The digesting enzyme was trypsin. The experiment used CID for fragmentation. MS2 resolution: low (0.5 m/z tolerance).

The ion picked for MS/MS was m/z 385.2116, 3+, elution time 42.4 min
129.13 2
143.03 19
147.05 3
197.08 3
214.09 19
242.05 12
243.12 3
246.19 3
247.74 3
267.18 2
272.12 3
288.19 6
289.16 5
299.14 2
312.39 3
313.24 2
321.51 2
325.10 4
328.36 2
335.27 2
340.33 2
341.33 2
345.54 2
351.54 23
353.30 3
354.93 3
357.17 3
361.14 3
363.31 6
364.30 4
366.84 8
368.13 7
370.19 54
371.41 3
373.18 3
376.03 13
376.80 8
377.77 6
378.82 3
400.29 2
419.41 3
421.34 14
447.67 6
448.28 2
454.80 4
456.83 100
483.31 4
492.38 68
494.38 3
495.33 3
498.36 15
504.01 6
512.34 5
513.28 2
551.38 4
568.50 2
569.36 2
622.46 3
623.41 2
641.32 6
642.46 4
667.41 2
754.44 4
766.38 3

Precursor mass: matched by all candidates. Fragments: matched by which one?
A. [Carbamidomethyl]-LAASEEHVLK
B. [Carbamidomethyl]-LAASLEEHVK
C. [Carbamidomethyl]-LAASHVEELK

B
Matches among the b and y ions: 11 for A, 17 for B and 11 for C.

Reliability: good
Fragment annotation:
y8++ 456.83
y9++ 492.38
a1 143.03
a2 214.09
y7++ 421.34
b2 242.05
y5 641.32
y4 512.34
y6 754.44
y2 246.19
y1 147.05
b4 400.29